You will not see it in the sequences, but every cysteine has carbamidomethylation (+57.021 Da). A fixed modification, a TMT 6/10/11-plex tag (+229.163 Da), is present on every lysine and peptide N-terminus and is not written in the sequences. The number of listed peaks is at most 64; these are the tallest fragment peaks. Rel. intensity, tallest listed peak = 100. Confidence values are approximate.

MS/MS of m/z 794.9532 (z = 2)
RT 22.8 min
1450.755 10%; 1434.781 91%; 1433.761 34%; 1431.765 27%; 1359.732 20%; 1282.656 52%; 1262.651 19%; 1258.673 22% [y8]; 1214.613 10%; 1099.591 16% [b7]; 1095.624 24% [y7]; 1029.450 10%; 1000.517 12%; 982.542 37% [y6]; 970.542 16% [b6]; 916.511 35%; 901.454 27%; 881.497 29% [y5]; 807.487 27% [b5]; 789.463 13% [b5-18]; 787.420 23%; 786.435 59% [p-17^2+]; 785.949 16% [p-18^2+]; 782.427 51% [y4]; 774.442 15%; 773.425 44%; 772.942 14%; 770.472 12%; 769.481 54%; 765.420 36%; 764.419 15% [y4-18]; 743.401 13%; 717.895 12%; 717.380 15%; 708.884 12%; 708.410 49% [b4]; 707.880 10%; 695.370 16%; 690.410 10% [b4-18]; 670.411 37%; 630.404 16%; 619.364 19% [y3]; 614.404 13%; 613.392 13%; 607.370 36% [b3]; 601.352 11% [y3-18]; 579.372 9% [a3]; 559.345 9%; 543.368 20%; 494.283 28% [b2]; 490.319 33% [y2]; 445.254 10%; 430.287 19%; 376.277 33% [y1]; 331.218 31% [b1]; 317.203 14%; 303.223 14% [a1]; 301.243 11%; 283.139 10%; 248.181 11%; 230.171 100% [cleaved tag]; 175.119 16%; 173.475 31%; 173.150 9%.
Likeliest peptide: TYLTVYENK [0.99]
Precursor mass error: +0.3 ppm
Explained intensity: 45%
Backbone bonds with an ion: 8 of 8
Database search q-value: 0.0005
Protein match: Uncharacterized protein (CHLRE_06g263200v5, A0A2K3DMU7)
Species: Chlamydomonas reinhardtii
Neutral mass: 1587.892 Da
Order taken from the database: none

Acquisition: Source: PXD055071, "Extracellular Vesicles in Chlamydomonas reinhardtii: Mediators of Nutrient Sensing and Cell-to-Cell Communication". The sample originates from Chlamydomonas reinhardtii. Sample conditions: material: extracellular vesicles from culture medium. The peptides come from proteins digested with trypsin. Recorded with HCD fragmentation (instrument: Orbitrap Fusion).